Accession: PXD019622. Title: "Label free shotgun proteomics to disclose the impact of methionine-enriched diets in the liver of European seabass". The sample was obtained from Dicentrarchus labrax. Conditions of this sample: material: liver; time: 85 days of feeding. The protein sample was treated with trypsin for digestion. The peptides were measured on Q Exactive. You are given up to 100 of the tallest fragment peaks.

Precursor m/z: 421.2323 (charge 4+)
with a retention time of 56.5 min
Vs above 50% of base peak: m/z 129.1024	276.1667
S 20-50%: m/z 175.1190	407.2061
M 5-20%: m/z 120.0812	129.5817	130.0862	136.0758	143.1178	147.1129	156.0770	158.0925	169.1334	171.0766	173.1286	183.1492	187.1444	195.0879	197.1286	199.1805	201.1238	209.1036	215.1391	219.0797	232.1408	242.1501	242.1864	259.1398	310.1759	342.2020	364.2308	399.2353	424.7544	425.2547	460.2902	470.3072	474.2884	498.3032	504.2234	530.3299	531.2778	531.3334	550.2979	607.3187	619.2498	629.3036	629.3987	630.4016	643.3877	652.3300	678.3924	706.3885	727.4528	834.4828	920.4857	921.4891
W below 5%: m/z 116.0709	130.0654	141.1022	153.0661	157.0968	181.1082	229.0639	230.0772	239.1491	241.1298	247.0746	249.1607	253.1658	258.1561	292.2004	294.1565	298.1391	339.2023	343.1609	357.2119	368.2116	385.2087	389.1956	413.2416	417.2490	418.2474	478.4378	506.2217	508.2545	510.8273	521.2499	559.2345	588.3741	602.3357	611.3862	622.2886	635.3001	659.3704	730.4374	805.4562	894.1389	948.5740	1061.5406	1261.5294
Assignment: IKDLLAHGVVDNMTR (confidence 0.99)
Calculated mass: 1680.8981 Da | Precursor mass error: +1.2 ppm | Backbone bonds with an ion: 8 of 14 | Observed mass: 1680.900 Da
Explained peaks: 276.1667 y2 | 175.1190 y1 | 407.2061 y3 | 504.2234 y4-NH3 | 619.2498 y5-NH3 | 158.0925 y1-NH3 | 129.5817 y2-H2O^2 | 242.1864 b2 | 424.7544 b8^2 | 259.1398 y2-NH3 | 474.2884 b9^2 | 342.2020 int(DLL) | 389.1956 y3-H2O | 339.2023 b3-H2O | 258.1561 y2-H2O | 294.1565 int(HGV) | 357.2119 b3 | 413.2416 int(DLLA) | 521.2499 y4